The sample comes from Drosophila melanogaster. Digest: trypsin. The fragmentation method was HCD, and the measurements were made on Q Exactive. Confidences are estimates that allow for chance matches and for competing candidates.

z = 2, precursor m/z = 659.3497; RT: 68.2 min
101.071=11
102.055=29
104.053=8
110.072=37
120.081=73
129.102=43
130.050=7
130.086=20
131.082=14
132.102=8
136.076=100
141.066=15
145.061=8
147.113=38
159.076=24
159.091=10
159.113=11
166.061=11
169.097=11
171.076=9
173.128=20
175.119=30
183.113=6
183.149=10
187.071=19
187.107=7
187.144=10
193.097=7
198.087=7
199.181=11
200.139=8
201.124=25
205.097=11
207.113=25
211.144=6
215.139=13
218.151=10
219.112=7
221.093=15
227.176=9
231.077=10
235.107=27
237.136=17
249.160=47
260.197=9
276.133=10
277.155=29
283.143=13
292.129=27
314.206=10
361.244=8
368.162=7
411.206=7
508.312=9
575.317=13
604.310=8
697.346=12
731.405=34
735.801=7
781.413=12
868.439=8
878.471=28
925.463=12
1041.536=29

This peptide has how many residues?
11 amino acid residues.

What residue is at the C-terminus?
R, arginine.

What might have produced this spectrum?
LYYFGVTALDR (90%)

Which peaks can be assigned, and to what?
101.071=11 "none"
102.055=29 "none"
104.053=8 "none"
110.072=37 "none"
120.081=73 "imm F"
129.102=43 "none"
130.050=7 "none"
130.086=20 "none"
131.082=14 "none"
132.102=8 "none"
136.076=100 "imm Y"
141.066=15 "none"
145.061=8 "none"
147.113=38 "none"
159.076=24 "none"
159.091=10 "none"
159.113=11 "none"
166.061=11 "none"
169.097=11 "none"
171.076=9 "none"
173.128=20 "none"
175.119=30 "y1"
183.113=6 "none"
183.149=10 "none"
187.071=19 "none"
187.107=7 "none"
187.144=10 "none"
193.097=7 "none"
198.087=7 "none"
199.181=11 "none"
200.139=8 "none"
201.124=25 "none"
205.097=11 "none"
207.113=25 "none"
211.144=6 "none"
215.139=13 "none"
218.151=10 "none"
219.112=7 "none"
221.093=15 "none"
227.176=9 "none"
231.077=10 "none"
235.107=27 "none"
237.136=17 "none"
249.160=47 "a2"
260.197=9 "none"
276.133=10 "none"
277.155=29 "b2"
283.143=13 "none"
292.129=27 "none"
314.206=10 "none"
361.244=8 "none"
368.162=7 "internal YFG"
411.206=7 "none"
508.312=9 "none"
575.317=13 "y5"
604.310=8 "none"
697.346=12 "none"
731.405=34 "y7"
735.801=7 "none"
781.413=12 "none"
868.439=8 "none"
878.471=28 "y8"
925.463=12 "none"
1041.536=29 "y9"

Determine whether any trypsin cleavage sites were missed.
Missed sites: 0.

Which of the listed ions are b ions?
b2.